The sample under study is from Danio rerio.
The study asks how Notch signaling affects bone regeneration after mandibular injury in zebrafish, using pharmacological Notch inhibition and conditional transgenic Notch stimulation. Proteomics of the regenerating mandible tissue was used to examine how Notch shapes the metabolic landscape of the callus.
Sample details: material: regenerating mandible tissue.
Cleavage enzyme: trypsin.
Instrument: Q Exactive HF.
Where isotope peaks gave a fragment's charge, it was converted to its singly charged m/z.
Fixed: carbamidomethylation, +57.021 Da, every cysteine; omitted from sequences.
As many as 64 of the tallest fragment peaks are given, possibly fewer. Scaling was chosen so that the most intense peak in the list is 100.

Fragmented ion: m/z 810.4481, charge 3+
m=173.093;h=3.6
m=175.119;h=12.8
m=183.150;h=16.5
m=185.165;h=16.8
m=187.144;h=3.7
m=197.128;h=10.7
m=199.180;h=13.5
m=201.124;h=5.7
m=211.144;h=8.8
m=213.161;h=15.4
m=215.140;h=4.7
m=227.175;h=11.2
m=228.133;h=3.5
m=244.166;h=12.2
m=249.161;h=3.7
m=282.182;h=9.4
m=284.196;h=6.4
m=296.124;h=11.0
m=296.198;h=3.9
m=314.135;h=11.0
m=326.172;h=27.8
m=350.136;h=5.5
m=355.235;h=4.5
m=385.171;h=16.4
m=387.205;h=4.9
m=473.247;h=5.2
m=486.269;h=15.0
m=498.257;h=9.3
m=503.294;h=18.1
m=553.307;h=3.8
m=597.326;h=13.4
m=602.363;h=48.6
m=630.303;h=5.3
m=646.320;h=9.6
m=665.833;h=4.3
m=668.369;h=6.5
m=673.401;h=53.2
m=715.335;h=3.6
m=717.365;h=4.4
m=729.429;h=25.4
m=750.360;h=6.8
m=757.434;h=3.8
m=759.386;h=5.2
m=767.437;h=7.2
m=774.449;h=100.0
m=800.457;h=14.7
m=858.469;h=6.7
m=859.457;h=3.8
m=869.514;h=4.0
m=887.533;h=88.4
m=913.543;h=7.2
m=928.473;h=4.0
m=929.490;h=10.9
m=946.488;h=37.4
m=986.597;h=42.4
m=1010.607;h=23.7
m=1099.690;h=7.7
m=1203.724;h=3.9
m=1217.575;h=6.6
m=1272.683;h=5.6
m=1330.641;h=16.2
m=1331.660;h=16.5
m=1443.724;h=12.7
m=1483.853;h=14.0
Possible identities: {"LLFDSSSPVPSEALVLTAVNTLR": "confident"}
Precursor mass error: +0.5 ppm | Share of listed intensity explained: 69% | Backbone bonds with an ion: 11 of 22 | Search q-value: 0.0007 | Species: Danio rerio
Peak labels:
173.093,int TA
175.119,y1
185.165,int LV-CO
187.144,int LT-CO
197.128,int PV
199.180,a2
213.161,int LV
215.140,int LT
227.175,b2
284.196,int ALV
296.124,int PSE-H2O
314.135,int PSE
350.136,int FDS
385.171,int PSEA
486.269,y4-NH3
498.257,int PSEAL
503.294,y4
597.326,int PSEALV
602.363,y5
673.401,y6
750.360,b7
774.449,y7
869.514,y8-H2O
887.533,y8
928.473,b9-H2O
946.488,b9
986.597,y9
1099.690,y10
1330.641,b13
1443.724,b14
1483.853,y14